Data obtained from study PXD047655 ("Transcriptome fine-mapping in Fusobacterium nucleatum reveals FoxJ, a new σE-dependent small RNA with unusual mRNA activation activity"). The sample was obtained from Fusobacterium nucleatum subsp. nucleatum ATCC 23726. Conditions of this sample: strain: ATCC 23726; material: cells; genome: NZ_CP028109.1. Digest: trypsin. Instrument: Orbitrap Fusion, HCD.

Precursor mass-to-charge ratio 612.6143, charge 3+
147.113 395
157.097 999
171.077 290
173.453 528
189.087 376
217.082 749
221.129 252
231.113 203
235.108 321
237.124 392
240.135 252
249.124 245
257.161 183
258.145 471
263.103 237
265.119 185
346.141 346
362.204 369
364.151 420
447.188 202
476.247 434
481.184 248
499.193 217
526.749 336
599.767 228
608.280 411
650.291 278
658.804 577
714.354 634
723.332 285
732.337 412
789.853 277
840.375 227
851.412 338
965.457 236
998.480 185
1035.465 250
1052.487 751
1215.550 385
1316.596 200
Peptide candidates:
1. GVTDFTYSNHTHNSQK [near certain]
Formula: C78H114N24O28 | Theoretical neutral mass: 1834.8234 Da | Bonds covered: 12 of 15 | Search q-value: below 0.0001 | Neutral mass: 1834.821 Da | Stretches of unproven order: G1-V2, T11-H12, S14-Q15
Interpreted peaks:
y1 147.113
y3 362.204
y4 476.247
y6 714.354
y7 851.412
y8 965.457
y9 1052.487
y9^2 526.749
y10 1215.550
y10^2 608.280
y11 1316.596
y11^2 658.804
y12^2 732.337
y13^2 789.853
y14^2 840.375
b2 157.097
b3 258.145
y2-H2O 257.161
y9-NH3 1035.465
y10-NH3^2 599.767
y11-NH3^2 650.291
y12-H2O^2 723.332
b3-H2O 240.135
int(TD-CO) 189.087
int(TD) 217.082
int(FT-CO) 221.129
int(FT-H2O) 231.113
int(DF-CO) 235.108
int(TY-CO) 237.124
int(FT) 249.124
int(DF) 263.103
int(TY) 265.119
int(TDF-H2O) 346.141
int(TDF) 364.151